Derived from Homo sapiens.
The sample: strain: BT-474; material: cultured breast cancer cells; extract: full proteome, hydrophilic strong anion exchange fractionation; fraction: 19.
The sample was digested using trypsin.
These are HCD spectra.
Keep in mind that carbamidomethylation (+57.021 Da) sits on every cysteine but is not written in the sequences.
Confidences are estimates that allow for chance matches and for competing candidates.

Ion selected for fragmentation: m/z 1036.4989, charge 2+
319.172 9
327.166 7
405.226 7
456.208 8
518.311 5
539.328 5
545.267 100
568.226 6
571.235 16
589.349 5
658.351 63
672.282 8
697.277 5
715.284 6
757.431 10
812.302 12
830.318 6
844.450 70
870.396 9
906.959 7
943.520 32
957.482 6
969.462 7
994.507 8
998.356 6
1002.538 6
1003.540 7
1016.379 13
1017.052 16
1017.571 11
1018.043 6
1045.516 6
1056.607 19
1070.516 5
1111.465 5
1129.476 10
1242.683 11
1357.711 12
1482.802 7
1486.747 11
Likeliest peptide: [+43.0058]-DTPTQEDWLVSVLPEGSR, 99%
PTMs: carbamylation on the N-terminus
Calculated monoisotopic mass: 2070.9858 Da
Share of listed intensity explained: 73%
Cleavages seen: 11 of 17
Measured neutral mass: 2070.983 Da
Residues the ladder does not order: P3-Q5, S11-V12, P14-E15, G16-R18
Explained peaks:
y3: 319.172
int PTQ: 327.166
int PTQE: 456.208
y5: 545.267
int PTQED: 571.235
y6: 658.351
b6-H2O: 697.277
b6: 715.284
b7-H2O: 812.302
b7: 830.318
y8: 844.450
y16^2+: 906.959
y9: 943.520
y17^2+: 957.482
y10: 1056.607
b9-H2O: 1111.465
b9: 1129.476
y11: 1242.683
y12: 1357.711
y13: 1486.747